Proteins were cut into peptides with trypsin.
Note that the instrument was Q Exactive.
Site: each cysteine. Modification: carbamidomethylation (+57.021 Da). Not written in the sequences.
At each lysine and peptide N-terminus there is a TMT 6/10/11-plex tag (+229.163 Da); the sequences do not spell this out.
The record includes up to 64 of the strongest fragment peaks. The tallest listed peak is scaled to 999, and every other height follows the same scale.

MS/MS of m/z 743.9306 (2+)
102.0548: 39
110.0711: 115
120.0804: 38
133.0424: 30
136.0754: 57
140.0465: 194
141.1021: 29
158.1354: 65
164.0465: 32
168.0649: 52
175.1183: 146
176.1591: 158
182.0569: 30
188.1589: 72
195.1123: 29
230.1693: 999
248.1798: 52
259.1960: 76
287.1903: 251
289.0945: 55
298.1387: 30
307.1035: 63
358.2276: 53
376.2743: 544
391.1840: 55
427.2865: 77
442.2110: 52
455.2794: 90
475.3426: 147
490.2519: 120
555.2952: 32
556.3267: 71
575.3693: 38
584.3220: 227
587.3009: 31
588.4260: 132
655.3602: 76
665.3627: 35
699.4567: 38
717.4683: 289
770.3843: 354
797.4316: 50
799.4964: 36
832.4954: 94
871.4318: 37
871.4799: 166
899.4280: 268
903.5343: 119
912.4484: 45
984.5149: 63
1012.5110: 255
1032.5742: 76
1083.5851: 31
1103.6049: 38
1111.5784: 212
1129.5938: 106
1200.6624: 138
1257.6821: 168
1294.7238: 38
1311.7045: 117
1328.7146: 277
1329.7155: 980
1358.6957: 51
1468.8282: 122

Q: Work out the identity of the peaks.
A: y1 +K at 376.2743 | y2 +V at 475.3426 | y3 +L at 588.4260 | y4 +E at 717.4683 | y5 +D at 832.4954 | y6 +A at 903.5343 | y7 +E at 1032.5742 | y8 +A at 1103.6049 | y9 +P at 1200.6624 | b1 +G at 287.1903 | b3 +PA at 455.2794 | b4 +E at 584.3220 | b5 +A at 655.3602 | b6 +D at 770.3843 | b7 +E at 899.4280 | b8 +L at 1012.5110 | b9 +V at 1111.5784 | y4-H2O at 699.4567 | a1 at 259.1960 | a3 at 427.2865 | a4 at 556.3267 | a7 at 871.4318 | a8 at 984.5149 | a9 at 1083.5851 | internal PAE at 298.1387 | imm(E) at 102.0548 | cleaved tag at 230.1693

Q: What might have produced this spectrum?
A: GPAEADELVK
Reliability: 99%